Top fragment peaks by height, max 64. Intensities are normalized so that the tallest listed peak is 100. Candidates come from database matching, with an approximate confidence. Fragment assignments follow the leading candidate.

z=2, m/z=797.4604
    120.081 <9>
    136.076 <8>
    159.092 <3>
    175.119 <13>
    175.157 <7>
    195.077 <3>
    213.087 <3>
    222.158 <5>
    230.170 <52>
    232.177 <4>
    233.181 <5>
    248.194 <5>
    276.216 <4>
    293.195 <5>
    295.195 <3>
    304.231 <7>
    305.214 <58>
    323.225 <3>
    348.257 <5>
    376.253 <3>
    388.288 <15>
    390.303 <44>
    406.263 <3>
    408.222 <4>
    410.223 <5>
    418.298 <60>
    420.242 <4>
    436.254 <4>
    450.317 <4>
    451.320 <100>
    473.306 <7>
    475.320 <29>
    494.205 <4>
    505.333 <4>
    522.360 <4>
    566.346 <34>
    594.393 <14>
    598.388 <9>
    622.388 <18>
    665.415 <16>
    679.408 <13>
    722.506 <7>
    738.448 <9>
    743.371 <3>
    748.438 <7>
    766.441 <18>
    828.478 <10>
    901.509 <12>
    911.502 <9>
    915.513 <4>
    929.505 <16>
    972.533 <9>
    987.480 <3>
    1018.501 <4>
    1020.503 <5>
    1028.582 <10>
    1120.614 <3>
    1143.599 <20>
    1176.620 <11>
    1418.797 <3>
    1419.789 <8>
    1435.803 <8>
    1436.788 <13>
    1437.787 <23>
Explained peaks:
451.320  y(1) +K[TMTpro]
566.346  y(2) +D
665.415  y(3) +V
828.478  y(4) +Y
915.513  y(5) +S
972.533  y(6) +G
1176.620  y(8) +GF
418.298  b(1) +[TMTpro]-L
475.320  b(2) +G
622.388  b(3) +F
679.408  b(4) +G
766.441  b(5) +S
929.505  b(6) +Y
1028.582  b(7) +V
1143.599  b(8) +D
748.438  b(5)-H2O
911.502  b(6)-H2O
390.303  a(1)
594.393  a(3)
738.448  a(5)
901.509  a(6)
120.081  immonium F
136.076  immonium Y
305.214  intact tag
Best hit: [TMTpro]-LGFGSYVDK[TMTpro]
Estimated confidence: secure, 99%
Other contenders: n/a
Modified residues: a TMTpro tag on the N-terminus and a TMTpro tag on K9
Explained intensity: 66%
Bonds covered: 8 of 8

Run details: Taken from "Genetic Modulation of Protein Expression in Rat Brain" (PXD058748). The sample was taken from Rattus norvegicus. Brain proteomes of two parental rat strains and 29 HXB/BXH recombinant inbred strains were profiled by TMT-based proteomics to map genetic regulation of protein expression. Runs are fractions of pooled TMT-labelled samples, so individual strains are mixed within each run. Experimental condition: material: whole brain. The enzyme used for digestion was trypsin. Fragmentation: HCD; instrument: Orbitrap Fusion.